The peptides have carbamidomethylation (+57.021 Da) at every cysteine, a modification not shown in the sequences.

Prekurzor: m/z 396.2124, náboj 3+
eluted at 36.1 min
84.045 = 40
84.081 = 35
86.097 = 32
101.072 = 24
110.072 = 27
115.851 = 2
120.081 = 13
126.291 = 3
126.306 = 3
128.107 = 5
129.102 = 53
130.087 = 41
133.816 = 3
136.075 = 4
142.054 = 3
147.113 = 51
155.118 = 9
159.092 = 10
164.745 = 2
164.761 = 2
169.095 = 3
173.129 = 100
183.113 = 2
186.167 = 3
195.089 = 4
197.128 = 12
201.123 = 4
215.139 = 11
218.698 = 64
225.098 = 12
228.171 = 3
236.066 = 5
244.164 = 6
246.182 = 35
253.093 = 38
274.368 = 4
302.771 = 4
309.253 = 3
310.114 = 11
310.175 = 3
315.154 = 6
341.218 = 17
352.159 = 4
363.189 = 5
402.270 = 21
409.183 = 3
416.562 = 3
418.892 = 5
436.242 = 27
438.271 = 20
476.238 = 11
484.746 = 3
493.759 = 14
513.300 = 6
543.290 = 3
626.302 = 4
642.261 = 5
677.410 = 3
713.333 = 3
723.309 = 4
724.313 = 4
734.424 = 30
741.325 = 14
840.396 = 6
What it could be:
- TVDHGFQGVVK | 0.99
Modifications: none
Elemental formula: C53H83N15O16
Error: +1.0 ppm
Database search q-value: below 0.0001
Organism: Drosophila melanogaster
Peak identities:
84.045 = 40 immonium Q-NH3
84.081 = 35 immonium K-NH3
86.097 = 32 n/a
101.072 = 24 immonium Q
110.072 = 27 immonium H
115.851 = 2 n/a
120.081 = 13 immonium F
126.291 = 3 n/a
126.306 = 3 n/a
128.107 = 5 n/a
129.102 = 53 y1-H2O
130.087 = 41 y1-NH3
133.816 = 3 n/a
136.075 = 4 n/a
142.054 = 3 n/a
147.113 = 51 y1
155.118 = 9 n/a
159.092 = 10 n/a
164.745 = 2 n/a
164.761 = 2 n/a
169.095 = 3 n/a
173.129 = 100 y3^2+
183.113 = 2 b2-H2O
186.167 = 3 n/a
195.089 = 4 int HG
197.128 = 12 n/a
201.123 = 4 b2
215.139 = 11 n/a
218.698 = 64 n/a
225.098 = 12 int DH-CO
228.171 = 3 y2-H2O
236.066 = 5 n/a
244.164 = 6 n/a
246.182 = 35 y2
253.093 = 38 int DH
274.368 = 4 n/a
302.771 = 4 n/a
309.253 = 3 n/a
310.114 = 11 int DHG
310.175 = 3 n/a
315.154 = 6 n/a
341.218 = 17 n/a
352.159 = 4 n/a
363.189 = 5 n/a
402.270 = 21 y4
409.183 = 3 int VDHG
416.562 = 3 n/a
418.892 = 5 n/a
436.242 = 27 y8^2+
438.271 = 20 n/a
476.238 = 11 n/a
484.746 = 3 y9-H2O^2+
493.759 = 14 y9^2+
513.300 = 6 y5-NH3
543.290 = 3 y10^2+
626.302 = 4 n/a
642.261 = 5 n/a
677.410 = 3 y6
713.333 = 3 n/a
723.309 = 4 n/a
724.313 = 4 n/a
734.424 = 30 y7
741.325 = 14 n/a
840.396 = 6 n/a

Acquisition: The sample is from Drosophila melanogaster. Dissected flight muscle (30 flies per sample) processed with iST kit (trypsin); peptides separated on 25 cm C18 nanoLC column, 100 min gradient; Q Exactive HF, data-dependent top-10 acquisition, label-free. Sample conditions: material: flight muscle. Protease used: trypsin. Data were collected with HCD fragmentation on Q Exactive HF.